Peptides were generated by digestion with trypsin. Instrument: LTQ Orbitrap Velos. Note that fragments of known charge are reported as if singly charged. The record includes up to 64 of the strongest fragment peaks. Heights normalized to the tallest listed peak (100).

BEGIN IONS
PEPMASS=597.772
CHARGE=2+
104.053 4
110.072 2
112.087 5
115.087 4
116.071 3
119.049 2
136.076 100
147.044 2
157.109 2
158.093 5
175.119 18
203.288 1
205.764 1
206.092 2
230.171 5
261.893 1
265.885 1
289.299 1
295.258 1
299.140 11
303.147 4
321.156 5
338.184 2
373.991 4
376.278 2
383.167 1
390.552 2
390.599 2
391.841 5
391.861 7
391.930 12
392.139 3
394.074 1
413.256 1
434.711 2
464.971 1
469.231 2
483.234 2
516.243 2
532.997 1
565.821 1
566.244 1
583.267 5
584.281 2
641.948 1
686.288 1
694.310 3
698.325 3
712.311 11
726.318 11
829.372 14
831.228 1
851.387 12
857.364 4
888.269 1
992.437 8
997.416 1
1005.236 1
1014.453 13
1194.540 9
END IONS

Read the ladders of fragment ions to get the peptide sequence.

Precursor m/z = 597.772, charge = 2+, neutral mass = 1193.529 Da.

y series, C-terminal residue first, counted from water plus a proton (19.018):
y1 175.119: +156.101 = R
y2 338.184: +163.065 = Y
y3 469.231: +131.047 = M
y4 583.267: +114.036 = N
y5 712.311: +129.044 = E
Step from the last y ion to MH+: 482.23 = residues not identified by this step

b fragments, read from the N-terminus, starting with one proton (1.007):
b? 483.234: +482.227 = residues not identified by this step
b? 726.318: +243.084 = perhaps D + Q, or E + N, or G + W (order unknown)
b? 857.364: +131.046 = M
Last b -> MH+ - H2O (whole peptide): 319.16 = perhaps R + Y (order unknown)

Together the steps give <482.227>ENMYR, with each open stretch written as its mass.

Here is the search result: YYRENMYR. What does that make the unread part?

- YYR: calculated 482.228, observed 482.227
The whole peptide comes to 1193.529 Da, against 1193.529 measured.

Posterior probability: 99%
Ion assignments:
104.053	imm(M)
112.087	imm(R-NH3)
136.076	imm(Y)
157.109	y1-H2O
158.093	y1-NH3
175.119	y1
299.140	a2
321.156	y2-NH3
338.184	y2
434.711	y6²⁺
469.231	y3
483.234	b3
516.243	y7²⁺
566.244	y4-NH3
583.267	y4
694.310	y5-H2O
698.325	a5
712.311	y5
726.318	b5
829.372	a6
851.387	y6-NH3
857.364	b6
1014.453	y7-NH3
1194.540	prec